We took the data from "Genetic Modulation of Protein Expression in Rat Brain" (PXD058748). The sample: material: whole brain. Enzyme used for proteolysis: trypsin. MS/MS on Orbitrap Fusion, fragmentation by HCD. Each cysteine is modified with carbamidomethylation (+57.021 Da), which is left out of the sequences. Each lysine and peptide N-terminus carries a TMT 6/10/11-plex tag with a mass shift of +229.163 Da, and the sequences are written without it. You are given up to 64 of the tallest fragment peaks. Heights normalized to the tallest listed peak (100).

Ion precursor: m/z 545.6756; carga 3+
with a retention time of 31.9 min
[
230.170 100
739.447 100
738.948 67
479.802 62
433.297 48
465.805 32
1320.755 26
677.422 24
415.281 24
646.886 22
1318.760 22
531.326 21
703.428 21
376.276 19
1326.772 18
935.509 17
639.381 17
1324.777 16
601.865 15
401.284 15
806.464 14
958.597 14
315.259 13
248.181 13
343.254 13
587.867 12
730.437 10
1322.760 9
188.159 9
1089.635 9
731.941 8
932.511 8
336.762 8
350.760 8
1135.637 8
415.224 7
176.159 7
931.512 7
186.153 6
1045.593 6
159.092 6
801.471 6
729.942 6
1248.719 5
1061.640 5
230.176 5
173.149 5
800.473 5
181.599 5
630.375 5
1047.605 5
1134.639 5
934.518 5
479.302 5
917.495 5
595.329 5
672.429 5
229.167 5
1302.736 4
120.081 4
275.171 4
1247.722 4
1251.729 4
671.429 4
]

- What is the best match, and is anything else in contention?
  LKEEMLGK
Posterior probability: 0.99
Not ruled out: n/a

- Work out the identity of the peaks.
  whole tag (230.170), b4++ (479.802), y2 (433.297), y4 (677.422), b3++ (415.281), y7++ (646.886), y1 (376.276), y6 (935.509), b6++ (601.865), y5 (806.464), b4 (958.597), a1 (315.259), b1 (343.254), b5 (1089.635), b2++ (350.760), a5 (1061.640), b7++ (630.375), y6-H2O (917.495)

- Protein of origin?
  Tetratricopeptide repeat domain 1 (Ttc1, A0ABK0LFF9), residues 243 to 250.

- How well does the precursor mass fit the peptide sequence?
  The calculated m/z is 545.6755, so the error is +0.3 ppm.

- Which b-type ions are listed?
  b1, b2, b3, b4, b5, b6 and b7.

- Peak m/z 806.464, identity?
  It is y5 at m/z 806.464: the last 5 residues (EMLGK), charge 1+.